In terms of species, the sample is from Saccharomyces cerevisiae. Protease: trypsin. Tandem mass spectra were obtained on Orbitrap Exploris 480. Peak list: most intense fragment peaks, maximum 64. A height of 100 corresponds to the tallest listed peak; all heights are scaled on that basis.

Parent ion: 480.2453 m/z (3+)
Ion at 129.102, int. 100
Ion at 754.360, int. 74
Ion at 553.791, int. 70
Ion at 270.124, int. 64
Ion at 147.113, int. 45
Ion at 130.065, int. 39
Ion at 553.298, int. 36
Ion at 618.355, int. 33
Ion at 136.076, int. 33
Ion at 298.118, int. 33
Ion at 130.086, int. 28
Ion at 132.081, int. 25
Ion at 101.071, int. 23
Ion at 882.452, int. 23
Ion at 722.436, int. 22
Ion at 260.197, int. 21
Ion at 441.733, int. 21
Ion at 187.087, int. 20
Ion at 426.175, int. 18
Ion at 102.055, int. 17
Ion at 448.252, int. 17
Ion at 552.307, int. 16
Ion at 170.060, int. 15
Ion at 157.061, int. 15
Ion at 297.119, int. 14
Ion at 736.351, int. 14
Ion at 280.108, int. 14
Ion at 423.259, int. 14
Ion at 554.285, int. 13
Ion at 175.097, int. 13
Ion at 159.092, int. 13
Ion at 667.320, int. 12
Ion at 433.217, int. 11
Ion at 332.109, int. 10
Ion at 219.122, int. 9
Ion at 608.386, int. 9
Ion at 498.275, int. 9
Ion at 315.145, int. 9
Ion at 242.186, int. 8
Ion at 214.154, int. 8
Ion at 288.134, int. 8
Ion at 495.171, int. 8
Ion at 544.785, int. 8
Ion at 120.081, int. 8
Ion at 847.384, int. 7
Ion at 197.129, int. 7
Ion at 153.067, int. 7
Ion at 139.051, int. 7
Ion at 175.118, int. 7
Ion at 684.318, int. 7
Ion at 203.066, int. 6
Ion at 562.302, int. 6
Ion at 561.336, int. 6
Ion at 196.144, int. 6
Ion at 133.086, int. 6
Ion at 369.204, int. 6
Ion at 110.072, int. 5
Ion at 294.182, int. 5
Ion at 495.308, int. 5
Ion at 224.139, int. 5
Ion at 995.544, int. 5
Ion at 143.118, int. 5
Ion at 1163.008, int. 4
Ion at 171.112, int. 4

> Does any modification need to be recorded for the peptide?
Nope.

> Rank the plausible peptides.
{"EWQLKSDEYLK": 0.99}

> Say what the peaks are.
y1 147.113; y2 260.197; y3 423.259; y4 552.307; y5 667.320; y6 754.360; y7 882.452; y7^2 441.733; y8 995.544; y8^2 498.275; y9^2 562.302; y1-18 129.102; y1-17 130.086; y2-18 242.186; y6-18 736.351; y7-17^2 433.217; y9-18^2 553.298; y9-17^2 553.791; b2-18 298.118; b3-18 426.175; a1 102.055; a2 288.134; SD internal 203.066; WQ internal 315.145; SDE internal 332.109; SDEY internal 495.171; imm. Q 101.071; imm. Y 136.076; imm. W 159.092

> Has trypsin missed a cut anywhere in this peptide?
1, on the C-terminal side of K5.

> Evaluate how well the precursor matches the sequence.
+0.1 ppm, based on a calculated m/z of 480.2453.

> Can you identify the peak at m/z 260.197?
m/z 260.197 represents y2, namely the last 2 residues (LK), charge 1+.

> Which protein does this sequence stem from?
Cytochrome c oxidase subunit 5A, mitochondrial (COX5A, P00424), residues 127 to 137; it is shared, with other genes numbering 1.